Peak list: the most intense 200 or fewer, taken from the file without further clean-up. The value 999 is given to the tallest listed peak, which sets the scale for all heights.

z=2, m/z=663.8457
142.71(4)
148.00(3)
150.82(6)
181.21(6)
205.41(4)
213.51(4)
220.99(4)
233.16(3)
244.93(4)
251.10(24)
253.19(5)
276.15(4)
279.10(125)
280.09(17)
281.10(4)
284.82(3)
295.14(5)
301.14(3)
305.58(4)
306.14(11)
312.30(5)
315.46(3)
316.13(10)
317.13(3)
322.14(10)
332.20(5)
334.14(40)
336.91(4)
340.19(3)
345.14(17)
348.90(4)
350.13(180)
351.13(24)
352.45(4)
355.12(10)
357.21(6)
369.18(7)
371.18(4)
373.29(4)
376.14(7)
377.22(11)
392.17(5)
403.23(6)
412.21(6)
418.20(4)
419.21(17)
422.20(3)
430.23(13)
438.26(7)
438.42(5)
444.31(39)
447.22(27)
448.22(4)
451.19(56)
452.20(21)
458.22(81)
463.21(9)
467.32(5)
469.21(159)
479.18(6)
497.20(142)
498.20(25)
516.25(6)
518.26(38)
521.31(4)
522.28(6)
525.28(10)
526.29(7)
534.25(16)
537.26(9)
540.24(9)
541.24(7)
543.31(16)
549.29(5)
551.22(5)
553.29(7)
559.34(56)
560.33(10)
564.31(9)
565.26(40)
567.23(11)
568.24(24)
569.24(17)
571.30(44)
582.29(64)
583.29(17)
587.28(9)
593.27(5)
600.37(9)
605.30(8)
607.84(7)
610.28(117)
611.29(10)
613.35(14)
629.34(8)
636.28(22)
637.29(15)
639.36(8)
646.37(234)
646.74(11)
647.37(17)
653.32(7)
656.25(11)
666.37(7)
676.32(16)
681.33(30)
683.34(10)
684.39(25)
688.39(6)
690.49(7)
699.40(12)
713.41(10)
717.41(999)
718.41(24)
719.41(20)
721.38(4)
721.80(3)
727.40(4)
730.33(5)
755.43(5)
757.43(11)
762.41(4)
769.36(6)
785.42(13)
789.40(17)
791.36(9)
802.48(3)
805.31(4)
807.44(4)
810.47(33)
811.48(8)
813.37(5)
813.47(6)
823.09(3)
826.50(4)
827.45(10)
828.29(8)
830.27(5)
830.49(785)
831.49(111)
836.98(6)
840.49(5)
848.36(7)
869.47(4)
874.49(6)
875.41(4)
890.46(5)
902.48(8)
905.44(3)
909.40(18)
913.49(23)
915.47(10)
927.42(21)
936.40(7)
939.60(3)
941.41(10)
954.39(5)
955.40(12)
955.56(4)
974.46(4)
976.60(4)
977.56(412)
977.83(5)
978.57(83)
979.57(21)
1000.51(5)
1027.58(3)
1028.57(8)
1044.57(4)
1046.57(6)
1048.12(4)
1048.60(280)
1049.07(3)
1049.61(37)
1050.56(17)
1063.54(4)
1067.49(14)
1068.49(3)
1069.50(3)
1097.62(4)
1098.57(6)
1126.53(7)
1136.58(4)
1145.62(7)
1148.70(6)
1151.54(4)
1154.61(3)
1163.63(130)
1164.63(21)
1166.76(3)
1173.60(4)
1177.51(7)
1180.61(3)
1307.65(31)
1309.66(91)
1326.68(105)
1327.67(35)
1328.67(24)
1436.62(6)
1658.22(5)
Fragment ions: 251.10 a2, 279.10 b2, 322.14 a3, 332.20 internal-AFI, 334.14 internal-DAF, 345.14 internal-ASDA, 350.13 b3, 351.13 b3 M+1, 403.23 internal-AFIA, 444.31 y4, 447.22 internal-DAFI, 469.21 a4, 479.18 b4-H2O, 497.20 b4, 498.20 b4 M+1, 559.34 y5, 582.29 a5, 583.29 a5 M+1, 610.28 b5, 611.29 b5 M+1, 629.34 y6-NH3, 646.37 y6, 647.37 y6 M+1, 681.33 b6, 699.40 y7-H2O, 717.41 y7, 718.41 y7 M+1, 719.41 y7 M+2, 813.47 y8-NH3, 830.49 y8, 831.49 y8 M+1, 936.40 b9-H2O, 977.56 y9, 978.57 y9 M+1, 979.57 y9 M+2, 1048.60 y10, 1049.61 y10 M+1, 1067.49 b10, 1068.49 b10 M+1, 1069.50 b10 M+2, 1145.62 y11-H2O, 1163.63 y11, 1164.63 y11 M+1, 1326.68 p
Sequence: YDAFIASDALIK, confident, 99%
Modified residues: none
Formula: C62H95N13O19
Monoisotopic mass: 1325.6867 Da
Precursor error: -7.4 ppm
Share of listed intensity explained: 74%
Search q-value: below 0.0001
Measured neutral mass: 1325.677 Da
Residues whose order the peaks leave open: A9-L10, I11-K12

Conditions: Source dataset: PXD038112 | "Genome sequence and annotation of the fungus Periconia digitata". The sample was obtained from Periconia digitata. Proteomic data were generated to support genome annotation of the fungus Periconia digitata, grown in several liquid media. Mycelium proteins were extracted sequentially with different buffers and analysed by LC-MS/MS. Recorded for this sample: strain: Y3 (CNCM I-4278); material: mycelium. The peptides result from digestion with trypsin. MS used: timsTOF Pro.